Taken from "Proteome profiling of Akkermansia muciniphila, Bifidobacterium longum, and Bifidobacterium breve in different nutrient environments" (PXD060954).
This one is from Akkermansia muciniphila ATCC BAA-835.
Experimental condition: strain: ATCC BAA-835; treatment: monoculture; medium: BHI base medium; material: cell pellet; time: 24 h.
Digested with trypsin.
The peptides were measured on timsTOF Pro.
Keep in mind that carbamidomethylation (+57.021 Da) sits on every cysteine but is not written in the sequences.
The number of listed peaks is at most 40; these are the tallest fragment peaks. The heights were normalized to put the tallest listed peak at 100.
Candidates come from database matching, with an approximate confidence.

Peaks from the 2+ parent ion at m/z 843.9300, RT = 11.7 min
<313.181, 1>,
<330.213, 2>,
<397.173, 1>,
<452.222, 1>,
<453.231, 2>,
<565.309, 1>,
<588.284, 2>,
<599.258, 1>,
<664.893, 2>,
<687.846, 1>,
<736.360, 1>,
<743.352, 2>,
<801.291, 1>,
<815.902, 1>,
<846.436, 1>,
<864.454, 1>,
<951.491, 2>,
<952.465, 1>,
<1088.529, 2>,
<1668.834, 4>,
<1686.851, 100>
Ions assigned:
452.22 y3
565.31 y4
864.45 y7
951.49 y8
1088.53 y9
588.28 y10++
687.85 y12++
313.18 b3
736.36 b7
846.44 y7-H2O
743.35 y13-NH3++
1686.85 precursor
ID: AIQQASHSDIAIYNR, 90%
Matched intensity: 89%
Bonds covered: 7 of 14
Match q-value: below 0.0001
From protein: Metallophosphoesterase (Amuc_0922, B2UQL9)
Protein positions: 325-339
Observed mass: 1685.845 Da
Order not fixed by the main ion series: A1-Q3, Q4-A5, D9-A11, Y13-R15